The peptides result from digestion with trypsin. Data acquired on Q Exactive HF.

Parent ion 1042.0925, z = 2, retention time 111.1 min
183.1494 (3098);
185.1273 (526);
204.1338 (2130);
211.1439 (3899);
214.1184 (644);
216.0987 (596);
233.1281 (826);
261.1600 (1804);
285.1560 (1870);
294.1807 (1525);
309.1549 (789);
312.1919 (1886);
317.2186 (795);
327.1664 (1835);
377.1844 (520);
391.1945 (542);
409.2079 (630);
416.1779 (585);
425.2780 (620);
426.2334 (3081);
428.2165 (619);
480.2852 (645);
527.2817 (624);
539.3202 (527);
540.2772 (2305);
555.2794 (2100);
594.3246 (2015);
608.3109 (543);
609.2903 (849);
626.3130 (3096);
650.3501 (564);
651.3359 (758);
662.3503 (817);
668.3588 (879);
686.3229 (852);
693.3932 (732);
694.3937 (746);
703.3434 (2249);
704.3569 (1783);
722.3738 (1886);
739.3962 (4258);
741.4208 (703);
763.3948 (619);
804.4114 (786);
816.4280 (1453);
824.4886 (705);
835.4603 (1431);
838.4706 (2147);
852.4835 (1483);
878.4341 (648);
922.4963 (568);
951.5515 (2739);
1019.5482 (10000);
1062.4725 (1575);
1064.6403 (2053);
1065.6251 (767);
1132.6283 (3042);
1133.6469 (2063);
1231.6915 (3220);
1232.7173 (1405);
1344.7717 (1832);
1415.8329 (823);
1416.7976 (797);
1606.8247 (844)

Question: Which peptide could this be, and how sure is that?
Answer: LPLTNEAIVIPTQVNYIGK
Confidence in the match: very likely, 95%

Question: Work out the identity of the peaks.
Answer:
  204.1338 y2
  317.2186 y3
  480.2852 y4
  594.3246 y5
  693.3932 y6
  922.4963 y8
  1019.5482 y9
  1132.6283 y10
  1231.6915 y11
  1344.7717 y12
  1415.8329 y13
  211.1439 b2
  425.2780 b4
  539.3202 b5
  668.3588 b6
  739.3962 b7
  852.4835 b8
  951.5515 b9
  1064.6403 b10
  804.4114 y7-NH3
  650.3501 b6-H2O
  651.3359 b6-NH3
  722.3738 b7-NH3
  835.4603 b8-NH3
  183.1494 a2
  824.4886 a8
  185.1273 int(AI)
  214.1184 int(VN)
  216.0987 int(TN)
  294.1807 int(PLT-H2O)
  309.1549 int(PTQ-H2O)
  312.1919 int(PLT)
  327.1664 int(PTQ)
  377.1844 int(VNY)
  391.1945 int(NYI)
  416.1779 int(TNEA)
  426.2334 int(PLTN)
  428.2165 int(NEAI)
  540.2772 int(PTQVN)
  555.2794 int(PLTNE)
  626.3130 int(PLTNEA)
  703.3434 int(PTQVNY)

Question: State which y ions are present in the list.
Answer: y2, y3, y4, y5, y6, y8, y9, y10, y11, y12 and y13.